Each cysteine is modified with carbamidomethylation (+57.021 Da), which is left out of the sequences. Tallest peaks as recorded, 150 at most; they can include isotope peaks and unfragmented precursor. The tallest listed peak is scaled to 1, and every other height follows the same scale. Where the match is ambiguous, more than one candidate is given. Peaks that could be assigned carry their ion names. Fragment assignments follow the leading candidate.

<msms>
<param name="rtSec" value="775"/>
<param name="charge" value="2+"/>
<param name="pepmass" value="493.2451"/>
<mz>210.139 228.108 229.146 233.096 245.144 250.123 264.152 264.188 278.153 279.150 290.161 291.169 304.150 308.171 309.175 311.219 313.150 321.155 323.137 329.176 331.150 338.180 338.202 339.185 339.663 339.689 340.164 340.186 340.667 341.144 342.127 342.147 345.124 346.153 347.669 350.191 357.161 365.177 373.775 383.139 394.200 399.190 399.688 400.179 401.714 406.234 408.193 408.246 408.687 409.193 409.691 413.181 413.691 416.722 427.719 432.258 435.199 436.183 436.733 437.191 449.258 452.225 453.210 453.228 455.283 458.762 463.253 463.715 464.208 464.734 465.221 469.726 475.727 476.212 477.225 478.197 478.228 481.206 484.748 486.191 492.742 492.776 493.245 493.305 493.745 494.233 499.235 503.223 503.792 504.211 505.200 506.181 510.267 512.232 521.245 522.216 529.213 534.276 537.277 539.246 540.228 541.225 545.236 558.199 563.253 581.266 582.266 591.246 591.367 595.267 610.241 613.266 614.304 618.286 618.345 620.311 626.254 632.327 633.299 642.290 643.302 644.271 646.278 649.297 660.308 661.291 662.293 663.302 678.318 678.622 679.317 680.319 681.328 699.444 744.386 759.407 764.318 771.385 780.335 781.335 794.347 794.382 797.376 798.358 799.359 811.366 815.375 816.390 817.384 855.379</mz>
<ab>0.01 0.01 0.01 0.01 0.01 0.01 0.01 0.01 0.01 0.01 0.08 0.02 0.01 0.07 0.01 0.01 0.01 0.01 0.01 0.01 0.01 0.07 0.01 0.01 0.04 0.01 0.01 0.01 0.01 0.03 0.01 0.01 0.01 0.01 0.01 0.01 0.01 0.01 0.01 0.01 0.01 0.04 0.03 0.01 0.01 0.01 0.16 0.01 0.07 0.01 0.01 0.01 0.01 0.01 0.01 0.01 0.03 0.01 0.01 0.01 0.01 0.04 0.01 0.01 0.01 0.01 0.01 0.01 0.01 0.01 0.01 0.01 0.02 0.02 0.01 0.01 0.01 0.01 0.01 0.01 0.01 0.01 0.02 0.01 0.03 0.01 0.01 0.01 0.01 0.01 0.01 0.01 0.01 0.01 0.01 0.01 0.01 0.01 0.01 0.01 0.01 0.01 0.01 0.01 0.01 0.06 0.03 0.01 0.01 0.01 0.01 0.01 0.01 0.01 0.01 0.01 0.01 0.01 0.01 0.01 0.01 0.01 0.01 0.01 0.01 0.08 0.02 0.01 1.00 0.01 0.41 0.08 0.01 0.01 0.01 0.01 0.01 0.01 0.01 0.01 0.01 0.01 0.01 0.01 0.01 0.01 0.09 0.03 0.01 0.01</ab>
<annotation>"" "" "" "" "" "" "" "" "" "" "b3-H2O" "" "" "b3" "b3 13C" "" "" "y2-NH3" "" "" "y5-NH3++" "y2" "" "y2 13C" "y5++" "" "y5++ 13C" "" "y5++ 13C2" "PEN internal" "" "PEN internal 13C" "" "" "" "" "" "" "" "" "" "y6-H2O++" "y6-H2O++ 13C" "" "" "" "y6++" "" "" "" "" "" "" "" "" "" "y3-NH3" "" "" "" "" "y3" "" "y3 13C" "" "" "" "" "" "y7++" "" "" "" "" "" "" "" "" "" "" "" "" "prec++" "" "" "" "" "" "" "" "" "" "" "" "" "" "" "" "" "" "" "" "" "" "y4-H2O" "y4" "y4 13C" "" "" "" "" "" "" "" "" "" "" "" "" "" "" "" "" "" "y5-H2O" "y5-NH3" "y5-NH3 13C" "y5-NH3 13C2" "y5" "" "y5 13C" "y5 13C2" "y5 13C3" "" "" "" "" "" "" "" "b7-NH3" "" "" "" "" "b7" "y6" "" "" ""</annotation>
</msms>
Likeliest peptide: GIHPENYR (confident, 99%)
Mods: none | Molecular formula: C43H64N14O13 | Theoretical neutral mass: 984.4777 Da | Cleavages seen: 7 of 7 | Measured neutral mass: 984.476 Da

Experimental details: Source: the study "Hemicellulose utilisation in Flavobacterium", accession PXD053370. The sample analysed here came from Flavobacterium sp. F52. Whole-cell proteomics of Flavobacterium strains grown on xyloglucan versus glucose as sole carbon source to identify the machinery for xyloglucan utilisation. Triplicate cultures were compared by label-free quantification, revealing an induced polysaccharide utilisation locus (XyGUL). Sample conditions: material: whole cells; medium: minimal A medium with glucose. Enzyme used for proteolysis: trypsin. For these measurements the instrument was Orbitrap Fusion.